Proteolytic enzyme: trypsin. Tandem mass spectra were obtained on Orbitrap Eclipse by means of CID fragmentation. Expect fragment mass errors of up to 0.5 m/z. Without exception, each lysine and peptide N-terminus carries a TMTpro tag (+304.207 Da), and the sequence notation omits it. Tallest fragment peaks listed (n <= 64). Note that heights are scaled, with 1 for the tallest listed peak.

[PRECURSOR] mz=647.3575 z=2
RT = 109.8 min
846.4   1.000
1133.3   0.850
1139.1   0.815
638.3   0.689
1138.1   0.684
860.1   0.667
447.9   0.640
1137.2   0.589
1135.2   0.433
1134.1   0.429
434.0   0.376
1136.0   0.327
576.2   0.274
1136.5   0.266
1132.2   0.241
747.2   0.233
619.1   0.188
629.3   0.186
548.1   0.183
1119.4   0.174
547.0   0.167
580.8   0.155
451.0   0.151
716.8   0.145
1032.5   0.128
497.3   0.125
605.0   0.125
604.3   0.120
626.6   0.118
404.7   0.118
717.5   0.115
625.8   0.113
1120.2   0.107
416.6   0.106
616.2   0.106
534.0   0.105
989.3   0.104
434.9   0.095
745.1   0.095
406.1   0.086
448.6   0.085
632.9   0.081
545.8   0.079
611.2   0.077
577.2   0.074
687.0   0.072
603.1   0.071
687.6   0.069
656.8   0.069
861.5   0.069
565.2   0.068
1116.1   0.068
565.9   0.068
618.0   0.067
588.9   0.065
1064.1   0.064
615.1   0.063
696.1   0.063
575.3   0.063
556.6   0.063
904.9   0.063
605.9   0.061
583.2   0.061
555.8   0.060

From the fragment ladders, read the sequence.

At charge 2+, a precursor m/z of 647.3575 gives a neutral mass of 1292.700 Da.

y ions, from the C-terminus, starting at water plus a proton (19.018):
y ion 447.9: +428.9 = an open gap
y ion 747.2: +299.3 = tentatively L/I + W, order unknown
y ion 860.1: +112.9 = L/I
From the final y ion to the full peptide (MH+): 433.6 = E with the terminal +304.21

From a start of one proton (1.007), the b ions read from the N-terminal end:
b1 434.0: +433.0 = E with the terminal +304.21
b2 547.0: +113.0 = L/I
b3 604.3: +57.3 = G
b5 846.4: +242.1 = tentatively E + L/I, or N + Q, order unknown
b6 1032.5: +186.1 = W
b7 1119.4: +86.9 = S
Interval from the last b ion to the full peptide (MH+ less H2O): 156.3 = R

From these steps alone: ELG(242.1 Da)WSR. L is written for L/I.

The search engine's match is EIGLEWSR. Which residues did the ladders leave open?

Gap 242.1 -> LE (242.127)
Whole peptide: calculated 1292.705 Da, measured 1292.700.

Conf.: firm, 99%
Interpreted peaks: y3 (447.9) | y6 (747.2) | y7 (860.1) | b1 (434.0) | b2 (547.0) | b3 (604.3) | b5 (846.4) | b6 (1032.5) | b7 (1119.4) | a1 (406.1) | a3 (576.2) | parent-H2O(2+) (638.3) | b1 isotope (434.9) | b7 isotope (1120.2)